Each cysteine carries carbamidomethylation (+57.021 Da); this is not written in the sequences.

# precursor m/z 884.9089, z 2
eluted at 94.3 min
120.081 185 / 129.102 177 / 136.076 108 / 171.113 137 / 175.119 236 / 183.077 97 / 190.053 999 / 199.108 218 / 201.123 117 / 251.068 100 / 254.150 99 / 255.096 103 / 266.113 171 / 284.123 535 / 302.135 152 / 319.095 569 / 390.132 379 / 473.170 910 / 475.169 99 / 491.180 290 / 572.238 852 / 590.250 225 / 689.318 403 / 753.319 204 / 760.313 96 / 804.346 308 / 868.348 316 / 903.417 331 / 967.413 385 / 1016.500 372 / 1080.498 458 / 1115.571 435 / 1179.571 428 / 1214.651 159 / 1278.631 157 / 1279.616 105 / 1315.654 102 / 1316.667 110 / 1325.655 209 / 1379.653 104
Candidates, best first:
* [Acetyl]-M[Oxidation]EATVVLVDNSEM[Oxidation]TR (99%)
Chemical formula: C71H121N19O29S2; Precursor mass error: +0.8 ppm; Explained intensity: 80%; From protein: 26S proteasome non-ATPase regulatory subunit 4 homolog (D9Q98_010467, A0A9D4TSB9); Order taken from the database: N10-T14
Fragment annotation:
175.119  y1
190.053  b1
201.123  internal TV
255.096  b2-CH4SO
284.123  internal EAT-H2O
302.135  internal EAT
319.095  b2
390.132  b3
473.170  b4-H2O
491.180  b4
572.238  b5-H2O
590.250  b5
689.318  b6
753.319  y6
804.346  y7-CH4SO
868.348  y7
903.417  y8-CH4SO
967.413  y8
1016.500  b9
1080.498  y9
1115.571  y10-CH4SO
1179.571  y10
1278.631  y11

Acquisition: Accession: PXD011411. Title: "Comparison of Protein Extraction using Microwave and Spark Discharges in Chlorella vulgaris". The biological material was derived from Chlorella vulgaris. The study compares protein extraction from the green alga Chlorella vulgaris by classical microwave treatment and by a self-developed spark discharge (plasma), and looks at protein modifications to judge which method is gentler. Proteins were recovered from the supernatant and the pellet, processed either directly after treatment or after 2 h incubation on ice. Sample conditions: material: whole cells; treatment: spark discharge; extract: pellet; time: directly processed. Protease used: trypsin. The measurements used Q Exactive as the mass spectrometer and HCD for fragmentation.